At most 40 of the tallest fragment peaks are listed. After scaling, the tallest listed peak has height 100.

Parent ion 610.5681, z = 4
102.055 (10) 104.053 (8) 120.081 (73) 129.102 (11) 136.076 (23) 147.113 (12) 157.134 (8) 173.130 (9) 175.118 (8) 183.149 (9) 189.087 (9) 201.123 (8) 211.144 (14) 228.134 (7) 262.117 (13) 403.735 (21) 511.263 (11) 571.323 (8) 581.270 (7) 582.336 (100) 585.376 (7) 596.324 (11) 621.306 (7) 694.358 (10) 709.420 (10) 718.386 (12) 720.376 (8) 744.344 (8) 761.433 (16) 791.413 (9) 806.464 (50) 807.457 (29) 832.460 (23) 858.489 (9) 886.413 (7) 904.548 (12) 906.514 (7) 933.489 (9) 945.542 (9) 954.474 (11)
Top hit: SEQVHLPYFNFATVPLGHNLR
Assignment confidence: 90%
PTMs: none
Formula: C113H167N31O30
Bonds covered: 8 of 20
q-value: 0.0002
Explained peaks:
* 120.081 = imm(F)
* 806.464 = y7
* 136.076 = imm(Y)
* 403.735 = y7(2+)
* 954.474 = b8
* 596.324 = y5
* 709.420 = y6
* 694.358 = b6
* 102.055 = imm(E)
* 791.413 = b7
* 189.087 = a2
* 175.118 = y1
* 581.270 = b5

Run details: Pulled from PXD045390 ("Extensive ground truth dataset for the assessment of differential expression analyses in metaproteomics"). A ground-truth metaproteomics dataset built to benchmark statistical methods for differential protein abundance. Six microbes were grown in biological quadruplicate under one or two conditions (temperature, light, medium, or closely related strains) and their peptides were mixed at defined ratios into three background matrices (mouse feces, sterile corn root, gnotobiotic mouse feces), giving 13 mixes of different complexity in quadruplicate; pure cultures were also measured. The sample was digested using trypsin. Fragmentation: HCD; instrument: Orbitrap Exploris 480.